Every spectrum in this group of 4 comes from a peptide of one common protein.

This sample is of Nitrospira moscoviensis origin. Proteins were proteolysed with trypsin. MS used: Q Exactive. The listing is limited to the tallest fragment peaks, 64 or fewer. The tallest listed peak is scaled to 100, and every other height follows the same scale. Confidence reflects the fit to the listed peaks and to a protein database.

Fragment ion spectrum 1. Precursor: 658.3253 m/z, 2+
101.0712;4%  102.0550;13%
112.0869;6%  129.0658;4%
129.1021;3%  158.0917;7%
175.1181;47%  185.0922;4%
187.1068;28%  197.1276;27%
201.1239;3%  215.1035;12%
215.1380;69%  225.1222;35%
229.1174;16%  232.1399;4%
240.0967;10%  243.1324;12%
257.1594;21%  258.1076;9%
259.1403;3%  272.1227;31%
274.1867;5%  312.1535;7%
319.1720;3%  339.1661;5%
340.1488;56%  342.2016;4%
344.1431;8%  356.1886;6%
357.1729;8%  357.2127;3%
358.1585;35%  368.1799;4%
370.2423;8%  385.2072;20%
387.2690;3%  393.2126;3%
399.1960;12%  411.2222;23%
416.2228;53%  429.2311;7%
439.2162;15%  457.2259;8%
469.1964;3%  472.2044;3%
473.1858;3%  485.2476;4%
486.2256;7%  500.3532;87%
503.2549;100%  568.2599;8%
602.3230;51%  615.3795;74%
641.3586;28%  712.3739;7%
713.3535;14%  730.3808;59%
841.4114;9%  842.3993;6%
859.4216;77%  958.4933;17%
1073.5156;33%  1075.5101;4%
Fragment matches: {"y1 +R": 175.1181, "y2 +G": 232.1399, "y3 +S": 319.1720, "y4 +P": 416.2228, "y5 +S": 503.2549, "y6 +V": 602.3230, "y7 +Q": 730.3808, "y8 +E": 859.4216, "y9 +V": 958.4933, "y10 +D": 1073.5156, "b2 +EL": 243.1324, "b3 +D": 358.1585, "b4 +V": 457.2259, "y1-NH3": 158.0917, "y4-NH3": 399.1960, "y5-H2O": 485.2476, "y5-NH3": 486.2256, "y7-H2O": 712.3739, "y7-NH3": 713.3535, "y8-H2O": 841.4114, "y8-NH3": 842.3993, "b2-H2O": 225.1222, "b3-H2O": 340.1488, "b4-H2O": 439.2162, "b5-H2O": 568.2599, "a1": 102.0550, "a2": 215.1380, "a4": 429.2311, "int(SP)": 185.0922, "int(VS)": 187.1068, "int(LD-CO)": 201.1239, "int(DV)": 215.1035, "int(LD)": 229.1174, "int(EQ-H2O)": 240.0967, "int(EQ)": 258.1076, "int(SPS)": 272.1227, "int(VEQ-H2O)": 339.1661, "int(DVE)": 344.1431, "int(VEQ)": 357.1729, "int(DVEQ)": 472.2044, "Q immonium": 101.0712, "R-NH3 immonium": 112.0869}
Plausible peptides:
  ELDVEQVSPSGR (99%)

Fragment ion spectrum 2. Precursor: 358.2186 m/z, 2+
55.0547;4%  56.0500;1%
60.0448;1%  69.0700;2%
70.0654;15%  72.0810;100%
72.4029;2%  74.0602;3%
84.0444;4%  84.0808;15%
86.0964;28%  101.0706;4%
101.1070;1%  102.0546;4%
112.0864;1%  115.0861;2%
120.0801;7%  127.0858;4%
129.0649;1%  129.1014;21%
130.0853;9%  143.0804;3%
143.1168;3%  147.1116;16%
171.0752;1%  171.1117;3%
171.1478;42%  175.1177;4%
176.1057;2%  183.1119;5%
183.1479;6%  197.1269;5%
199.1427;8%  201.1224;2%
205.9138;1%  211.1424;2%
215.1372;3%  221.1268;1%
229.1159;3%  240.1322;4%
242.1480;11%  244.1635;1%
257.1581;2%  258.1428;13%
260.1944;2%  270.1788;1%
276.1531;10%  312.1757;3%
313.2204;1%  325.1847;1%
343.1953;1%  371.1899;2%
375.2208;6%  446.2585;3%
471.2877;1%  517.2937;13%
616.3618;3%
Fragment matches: {"y1 +K": 147.1116, "y2 +E": 276.1531, "y3 +V": 375.2208, "y4 +A": 446.2585, "y5 +A": 517.2937, "y6 +V": 616.3618, "b2 +VV": 199.1427, "b3 +A": 270.1788, "y1-H2O": 129.1014, "y1-NH3": 130.0853, "y2-H2O": 258.1428, "a2": 171.1478, "int(AA-CO)": 115.0861, "int(AA)": 143.0804, "int(VA-CO)": 143.1168, "int(VA)": 171.1117, "int(VE-CO)": 201.1224, "int(VE)": 229.1159, "int(VAA)": 242.1480, "int(AAVE)": 371.1899, "V immonium": 72.0810, "E-H2O immonium": 84.0444, "K-NH3 immonium": 84.0808, "K immonium": 101.1070, "E immonium": 102.0546}
Plausible peptides:
  VVAAVEK (99%)

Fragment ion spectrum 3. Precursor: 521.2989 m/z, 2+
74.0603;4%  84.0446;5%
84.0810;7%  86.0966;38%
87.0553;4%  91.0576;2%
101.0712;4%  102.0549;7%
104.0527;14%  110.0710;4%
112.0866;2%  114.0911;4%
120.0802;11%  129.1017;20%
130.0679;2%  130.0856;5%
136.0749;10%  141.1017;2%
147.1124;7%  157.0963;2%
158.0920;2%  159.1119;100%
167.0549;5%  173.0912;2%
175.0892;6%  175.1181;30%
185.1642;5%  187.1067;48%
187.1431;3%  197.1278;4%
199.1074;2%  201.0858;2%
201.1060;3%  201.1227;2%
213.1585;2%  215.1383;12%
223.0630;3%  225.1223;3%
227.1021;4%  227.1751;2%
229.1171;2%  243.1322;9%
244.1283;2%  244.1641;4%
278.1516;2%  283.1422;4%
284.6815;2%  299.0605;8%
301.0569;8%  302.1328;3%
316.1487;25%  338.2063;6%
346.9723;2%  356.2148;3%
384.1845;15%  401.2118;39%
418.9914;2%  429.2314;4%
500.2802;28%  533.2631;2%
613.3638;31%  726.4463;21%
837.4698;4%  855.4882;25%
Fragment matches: {"y1 +R": 175.1181, "y3 +PE": 401.2118, "y4 +V": 500.2802, "y5 +L": 613.3638, "y6 +L": 726.4463, "y7 +E": 855.4882, "b2 +SV": 187.1067, "b3 +E": 316.1487, "b4 +L": 429.2314, "y1-NH3": 158.0920, "y3-NH3": 384.1845, "a2": 159.1119, "int(LV-CO)": 185.1642, "int(VP)": 197.1278, "int(PE-CO)": 199.1074, "int(VE-CO)": 201.1227, "int(LV)": 213.1585, "int(EL-CO)": 215.1383, "int(EL-H2O)": 225.1223, "int(PE)": 227.1021, "int(LL)": 227.1751, "int(VE)": 229.1171, "int(EL)": 243.1322, "int(ELL-H2O)": 338.2063, "int(ELL)": 356.2148, "E-H2O immonium": 84.0446, "L/I immonium": 86.0966, "E immonium": 102.0549, "R-NH3 immonium": 112.0866}
Plausible peptides:
  SVELLVPER (99%)

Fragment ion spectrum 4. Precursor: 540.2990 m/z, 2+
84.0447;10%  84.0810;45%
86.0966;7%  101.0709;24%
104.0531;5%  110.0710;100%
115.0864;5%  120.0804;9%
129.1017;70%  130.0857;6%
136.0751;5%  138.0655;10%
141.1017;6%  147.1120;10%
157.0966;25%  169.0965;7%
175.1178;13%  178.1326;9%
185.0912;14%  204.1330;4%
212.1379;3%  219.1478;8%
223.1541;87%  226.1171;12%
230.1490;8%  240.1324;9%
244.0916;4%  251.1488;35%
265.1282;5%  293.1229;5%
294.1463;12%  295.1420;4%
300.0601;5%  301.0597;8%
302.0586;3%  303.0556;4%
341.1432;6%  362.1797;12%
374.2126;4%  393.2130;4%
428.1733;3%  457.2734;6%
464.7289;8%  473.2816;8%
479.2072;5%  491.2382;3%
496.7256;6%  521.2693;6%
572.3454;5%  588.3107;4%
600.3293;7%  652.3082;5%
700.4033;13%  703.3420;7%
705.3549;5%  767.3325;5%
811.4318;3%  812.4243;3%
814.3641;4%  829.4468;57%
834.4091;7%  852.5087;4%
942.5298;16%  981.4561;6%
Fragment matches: {"y1 +R": 175.1178, "y4 +AAG": 374.2126, "y5 +V": 473.2816, "y6 +V": 572.3454, "y7 +Q": 700.4033, "y8 +E": 829.4468, "y9 +I": 942.5298, "b2 +HI": 251.1488, "y8-H2O": 811.4318, "y8-NH3": 812.4243, "b3-H2O": 362.1797, "a2": 223.1541, "E-H2O immonium": 84.0447, "L/I immonium": 86.0966, "Q immonium": 101.0709, "H immonium": 110.0710}
Plausible peptides:
  HIEQVVAAGR (99%)
Likely interfering peptide: SPQDMGAVM(+15.99)K, 2+, precursor 540.24. Ions: y1 147.1120, b2 185.0912, y2 294.1463, y3 393.2130, b4 428.1733, y5 521.2693, y6 652.3082, y7 767.3325

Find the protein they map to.
histidine kinase (NITMOv2_0173, A0A0K2G6N9).

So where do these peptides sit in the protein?
VVAAVEK (227-233), SVELLVPER (340-348), HIEQVVAAGR (598-607), ELDVEQVSPSGR (701-712).

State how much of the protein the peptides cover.
4% of the sequence (38 out of 956 residues).